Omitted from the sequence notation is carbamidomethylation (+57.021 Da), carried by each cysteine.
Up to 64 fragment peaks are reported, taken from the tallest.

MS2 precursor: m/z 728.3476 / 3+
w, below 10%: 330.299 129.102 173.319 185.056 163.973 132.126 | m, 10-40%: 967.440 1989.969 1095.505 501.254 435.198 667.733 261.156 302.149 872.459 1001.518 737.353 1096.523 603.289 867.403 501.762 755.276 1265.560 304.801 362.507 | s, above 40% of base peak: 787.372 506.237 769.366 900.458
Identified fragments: 261.156 -> y2, 737.353 -> y6, 967.440 -> y8, 1095.505 -> y10, 435.198 -> b3, 506.237 -> b4, 603.289 -> b5, 302.149 -> b5²⁺, 787.372 -> b7, 900.458 -> b8, 1001.518 -> b9, 501.254 -> b9²⁺, 129.102 -> y1-H2O, 1265.560 -> y12-H2O, 769.366 -> b7-H2O, 872.459 -> a8
Best match: RYDAPPSITSGATEM[+15.9949]SELNK
Confidence: near certain
Calculated monoisotopic mass: 2182.0212 Da; Explained intensity: 78%; Bonds covered: 10 of 19; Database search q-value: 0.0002; Source protein: Uncharacterized protein LOC113500331 (LOC113500331, A0A7E5W884); Species: Trichoplusia ni

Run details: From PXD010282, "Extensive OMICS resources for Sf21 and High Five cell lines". Organisms in this study: Spodoptera frugiperda and Trichoplusia ni. Conditions of this sample: strain: High Five; material: cells; extract: tryptic peptides, high pH reversed-phase prefractionated; method: MaxQuant Andromeda peak list, HCD FTMS. Digestion was done with trypsin. The peak lists were processed by MaxQuant, which moves fragments of known charge to their 1+ m/z.